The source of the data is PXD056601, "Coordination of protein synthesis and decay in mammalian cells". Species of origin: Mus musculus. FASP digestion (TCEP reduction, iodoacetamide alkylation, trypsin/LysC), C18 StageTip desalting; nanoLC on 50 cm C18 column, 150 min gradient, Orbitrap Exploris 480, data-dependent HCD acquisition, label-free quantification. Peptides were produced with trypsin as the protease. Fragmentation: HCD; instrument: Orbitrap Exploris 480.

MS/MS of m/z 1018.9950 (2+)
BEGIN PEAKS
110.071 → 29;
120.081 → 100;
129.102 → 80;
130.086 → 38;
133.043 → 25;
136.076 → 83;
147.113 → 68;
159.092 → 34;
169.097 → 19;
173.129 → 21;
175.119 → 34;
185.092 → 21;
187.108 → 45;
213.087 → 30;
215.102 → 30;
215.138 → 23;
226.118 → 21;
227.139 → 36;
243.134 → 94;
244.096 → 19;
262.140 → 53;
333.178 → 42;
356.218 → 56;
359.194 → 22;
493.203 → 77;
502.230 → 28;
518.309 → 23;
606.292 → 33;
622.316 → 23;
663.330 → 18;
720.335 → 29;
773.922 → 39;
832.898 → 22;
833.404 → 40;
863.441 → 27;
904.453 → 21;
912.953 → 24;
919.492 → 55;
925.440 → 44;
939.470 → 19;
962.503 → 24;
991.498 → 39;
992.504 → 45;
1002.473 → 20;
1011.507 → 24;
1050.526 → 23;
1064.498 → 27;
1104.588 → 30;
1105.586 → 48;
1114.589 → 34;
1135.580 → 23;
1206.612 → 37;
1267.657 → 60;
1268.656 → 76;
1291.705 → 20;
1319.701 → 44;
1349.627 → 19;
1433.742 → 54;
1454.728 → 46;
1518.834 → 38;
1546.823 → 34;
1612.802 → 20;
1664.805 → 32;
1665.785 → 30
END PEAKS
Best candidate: DPVNGTWYIQSLC(+57.02)QSLR - 0.90
PTMs: carbamidomethylation on C13
Calculated monoisotopic mass: 2035.9786 Da
Share of listed intensity explained: 24%
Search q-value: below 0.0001
Protein match: Caspase-8 (Casp8, O89110)
Organism: Mus musculus
Measured neutral mass: 2035.975 Da
Residues the ladder does not order: D1-P2, V3-W7, S11-L12, C13-L16
Interpreted peaks:
175.119	y1+
663.330	y5+
863.441	y7+
991.498	y8+
1104.588	y9+
1267.657	y10+
912.953	y15++
213.087	b2+
904.453	y15-NH3++
185.092	a2+
133.043	imm(C(cam))
136.076	imm(Y)
159.092	imm(W)
992.504	y8+ isotope
1268.656	y10+ isotope